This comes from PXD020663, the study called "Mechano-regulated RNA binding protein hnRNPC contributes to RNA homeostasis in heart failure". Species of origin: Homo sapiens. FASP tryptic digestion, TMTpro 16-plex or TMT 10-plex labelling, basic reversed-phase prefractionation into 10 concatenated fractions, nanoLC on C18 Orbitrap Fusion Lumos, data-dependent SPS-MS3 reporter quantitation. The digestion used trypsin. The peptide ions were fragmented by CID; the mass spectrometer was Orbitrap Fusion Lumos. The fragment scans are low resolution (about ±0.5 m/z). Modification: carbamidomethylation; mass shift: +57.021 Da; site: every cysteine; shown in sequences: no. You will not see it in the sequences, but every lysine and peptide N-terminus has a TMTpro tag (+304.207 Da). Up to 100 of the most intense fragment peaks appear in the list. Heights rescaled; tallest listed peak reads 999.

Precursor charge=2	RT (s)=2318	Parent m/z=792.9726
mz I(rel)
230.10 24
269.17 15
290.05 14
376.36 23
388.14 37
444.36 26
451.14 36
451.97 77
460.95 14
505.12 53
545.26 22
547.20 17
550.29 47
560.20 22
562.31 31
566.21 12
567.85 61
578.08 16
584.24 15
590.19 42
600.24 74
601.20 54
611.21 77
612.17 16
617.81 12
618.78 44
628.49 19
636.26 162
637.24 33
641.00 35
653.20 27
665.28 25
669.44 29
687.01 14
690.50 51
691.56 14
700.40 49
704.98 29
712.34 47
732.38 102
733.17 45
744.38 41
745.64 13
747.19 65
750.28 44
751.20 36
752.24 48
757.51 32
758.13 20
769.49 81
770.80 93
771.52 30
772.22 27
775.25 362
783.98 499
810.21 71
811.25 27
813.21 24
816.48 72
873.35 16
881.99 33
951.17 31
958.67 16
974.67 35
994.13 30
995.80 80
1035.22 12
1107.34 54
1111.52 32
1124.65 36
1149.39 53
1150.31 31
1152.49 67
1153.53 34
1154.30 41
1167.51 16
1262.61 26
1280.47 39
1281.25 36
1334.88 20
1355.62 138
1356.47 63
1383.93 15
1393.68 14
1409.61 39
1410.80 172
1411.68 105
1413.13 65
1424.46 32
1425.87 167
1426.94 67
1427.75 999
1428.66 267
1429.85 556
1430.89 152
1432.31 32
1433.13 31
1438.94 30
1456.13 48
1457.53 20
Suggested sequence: REILGTCK, probable, 90%
Modified residues: only the fixed ones
Chemical formula: C56[13C]14H123N15[15N]4O19S
Theoretical neutral mass: 1583.9314 Da
Precursor error: -0.5 ppm
Share of listed intensity explained: 14%
Cleavages seen: 5 of 7
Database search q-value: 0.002
From protein: Vinculin (VCL, P18206)
Taxon: Homo sapiens
Interpreted peaks: a2+ (562.31), y2+ (611.21), y2+ iso1 (612.17), y3+ (712.34), y4+ (769.49), precursor-H2O++ (783.98), b4+ (816.48), b6+ (974.67), y6+ (995.80), y7+ (1124.65)